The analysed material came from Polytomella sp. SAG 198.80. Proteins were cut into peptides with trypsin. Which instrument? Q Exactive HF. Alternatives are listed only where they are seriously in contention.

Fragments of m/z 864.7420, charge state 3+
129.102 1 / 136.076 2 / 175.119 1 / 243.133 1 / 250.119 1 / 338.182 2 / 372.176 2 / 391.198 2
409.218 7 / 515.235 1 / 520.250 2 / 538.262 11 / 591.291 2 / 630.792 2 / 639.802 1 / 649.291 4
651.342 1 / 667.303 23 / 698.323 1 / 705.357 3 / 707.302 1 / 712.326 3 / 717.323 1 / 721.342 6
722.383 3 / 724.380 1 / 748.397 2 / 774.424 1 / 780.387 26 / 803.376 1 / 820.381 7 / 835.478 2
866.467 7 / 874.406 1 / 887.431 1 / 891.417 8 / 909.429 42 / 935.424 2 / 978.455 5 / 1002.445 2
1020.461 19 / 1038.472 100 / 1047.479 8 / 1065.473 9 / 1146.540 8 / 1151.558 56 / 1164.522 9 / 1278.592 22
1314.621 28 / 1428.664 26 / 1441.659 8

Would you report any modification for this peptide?
No, there is none to report.

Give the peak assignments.
175.12 y1 +R, 338.18 y2 +Y, 409.22 y3 +A, 538.26 y4 +E, 667.30 y5 +E, 780.39 y6 +L, 909.43 y7 +E, 1038.47 y8 +E, 1151.56 y9 +L, 1314.62 y10 +Y, 1428.66 y11 +N, 705.36 b6, 820.38 b7 +D, 978.46 b9 +GT, 1278.59 b12 +SVN, 639.80 b12(2+), 1441.66 b13 +Y, 520.25 y4-H2O, 649.29 y5-H2O, 891.42 y7-H2O, 1020.46 y8-H2O, 935.42 y16-H2O(2+), 1047.48 b10-H2O, 1146.54 b11-H2O, 630.79 b12-H2O(2+), 712.33 b13-H2O(2+), 243.13 int LE, 372.18 int LEE, 391.20 int NYL, 136.08 immonium Y

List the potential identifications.
1) LKDSFNDGTSVNYLEELEEAYR [98%]

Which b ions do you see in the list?
b6, b7, b9, b12 and b13.

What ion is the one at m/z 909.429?
m/z 909.429 corresponds to y7, i.e. the last 7 residues (ELEEAYR), charge 1+.

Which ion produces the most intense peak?
The signal at m/z 1038.472 is annotated y8: the last 8 residues (EELEEAYR), charge 1+.

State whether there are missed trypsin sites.
It contains 1, located after K2.